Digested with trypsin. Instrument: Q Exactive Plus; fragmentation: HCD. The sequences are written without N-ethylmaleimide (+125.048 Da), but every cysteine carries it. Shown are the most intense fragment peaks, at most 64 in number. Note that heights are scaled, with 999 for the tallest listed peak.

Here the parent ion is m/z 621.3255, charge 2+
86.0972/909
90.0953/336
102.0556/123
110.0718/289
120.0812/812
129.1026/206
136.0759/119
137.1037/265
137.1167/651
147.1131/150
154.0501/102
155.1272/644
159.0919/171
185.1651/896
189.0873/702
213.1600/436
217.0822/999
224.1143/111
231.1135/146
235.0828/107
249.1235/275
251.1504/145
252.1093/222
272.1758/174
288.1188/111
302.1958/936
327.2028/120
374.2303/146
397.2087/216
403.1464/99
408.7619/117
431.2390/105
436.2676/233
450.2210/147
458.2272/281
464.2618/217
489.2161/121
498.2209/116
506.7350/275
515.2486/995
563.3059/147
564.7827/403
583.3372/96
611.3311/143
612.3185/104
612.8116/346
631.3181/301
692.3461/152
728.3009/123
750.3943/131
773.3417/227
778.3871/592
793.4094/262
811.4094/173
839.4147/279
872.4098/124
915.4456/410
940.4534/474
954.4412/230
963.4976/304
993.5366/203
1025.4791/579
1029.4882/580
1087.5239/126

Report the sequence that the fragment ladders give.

With a charge of 2+, the precursor at m/z 621.3255 amounts to 1240.636 Da as a neutral molecule.

y-ion series, C-terminus onward, starting at 19.018 (water plus a proton):
y1 155.1272: +136.1094 = K(+8.01)
y2 302.1958: +147.0686 = F
y3 431.2390: +129.0432 = E
y5 631.3181: +200.0791 = a gap consistent with A + E
y6 778.3871: +147.0690 = F
y7 915.4456: +137.0585 = H
y8 1029.4882: +114.0426 = N
From the last y ion up to MH+: 212.16 = a gap consistent with L/I + V

b ions in order from the N-terminus, measured from a proton (1.007):
b2 213.1600: +212.1527 = a gap consistent with L/I + V
b3 327.2028: +114.0428 = N
b4 464.2618: +137.0590 = H
b5 611.3311: +147.0693 = F
b7 811.4094: +200.0783 = a gap consistent with A + E
b8 940.4534: +129.0440 = E
b9 1087.5239: +147.0705 = F
The whole peptide (MH+ - H2O) lies 136.11 above the last b ion, matching K(+8.01)

So far the sequence reads {212.1527}NHF{200.0783}EFK(+8), with masses in place of the unread parts.

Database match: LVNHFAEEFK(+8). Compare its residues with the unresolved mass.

The gap of 212.1527 is LV, calculated 212.152.
The gap of 200.0783 is AE, calculated 200.080.
The whole peptide comes to 1240.633 Da, against 1240.636 measured.

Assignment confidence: 0.99
Labelled peaks: 86.0972 immonium L/I; 102.0556 immonium E; 110.0718 immonium H; 120.0812 immonium F; 137.1167 y1-H2O+; 155.1272 y1+; 185.1651 a2+; 213.1600 b2+; 224.1143 internal NH-CO; 252.1093 internal NH; 302.1958 y2+; 327.2028 b3+; 431.2390 y3+; 436.2676 a4+; 458.2272 y7++; 464.2618 b4+; 506.7350 y8-NH3++; 515.2486 y8++; 564.7827 y9++; 583.3372 a5+; 611.3311 b5+; 612.3185 prec-H2O++; 612.8116 prec-NH3++; 631.3181 y5+; 778.3871 y6+; 811.4094 b7+; 915.4456 y7+; 940.4534 b8+; 1029.4882 y8+; 1087.5239 b9+